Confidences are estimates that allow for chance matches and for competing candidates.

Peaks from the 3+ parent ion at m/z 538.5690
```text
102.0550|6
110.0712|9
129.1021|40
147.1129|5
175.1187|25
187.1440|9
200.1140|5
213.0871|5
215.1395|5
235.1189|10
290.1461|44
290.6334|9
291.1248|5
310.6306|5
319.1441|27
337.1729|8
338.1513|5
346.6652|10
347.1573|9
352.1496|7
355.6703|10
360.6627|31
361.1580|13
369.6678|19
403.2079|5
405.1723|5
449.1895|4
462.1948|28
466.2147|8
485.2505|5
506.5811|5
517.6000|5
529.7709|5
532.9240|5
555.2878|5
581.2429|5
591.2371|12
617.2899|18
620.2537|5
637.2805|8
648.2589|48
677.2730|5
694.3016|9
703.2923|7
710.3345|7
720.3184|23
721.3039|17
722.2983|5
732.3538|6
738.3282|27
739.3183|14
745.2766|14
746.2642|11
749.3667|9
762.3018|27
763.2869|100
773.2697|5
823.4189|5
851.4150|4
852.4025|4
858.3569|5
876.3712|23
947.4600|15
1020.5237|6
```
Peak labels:
m/z 175.1187: y1
m/z 290.1461: y2
m/z 405.1723: y3
m/z 462.1948: y4
m/z 591.2371: y5
m/z 648.2589: y6
m/z 762.3018: y7
m/z 319.1441: b5^2
m/z 738.3282: b6
m/z 369.6678: b6^2
m/z 745.2766: y7-NH3
m/z 858.3569: y8-NH3
m/z 310.6306: b5-NH3^2
m/z 360.6627: b6-H2O^2
m/z 187.1440: int(TI-CO)
m/z 215.1395: int(TI)
m/z 102.0550: immonium E
m/z 110.0712: immonium H
m/z 361.1580: b6-H2O^2 isotope
Shortlist: {"(ac)-RHEN(deam)GTINGEGDDR at M+1": 0.45, "(ac)-RHEN(deam)GTIN(deam)GEGDDR": 0.45}

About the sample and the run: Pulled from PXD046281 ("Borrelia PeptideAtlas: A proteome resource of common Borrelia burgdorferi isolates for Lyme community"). The sample was sourced from Borreliella burgdorferi. Recorded for this sample: run type: fraction series; strain: B31-5A4; extract: total proteome, high pH reversed-phase fractionation; fraction: fraction 3.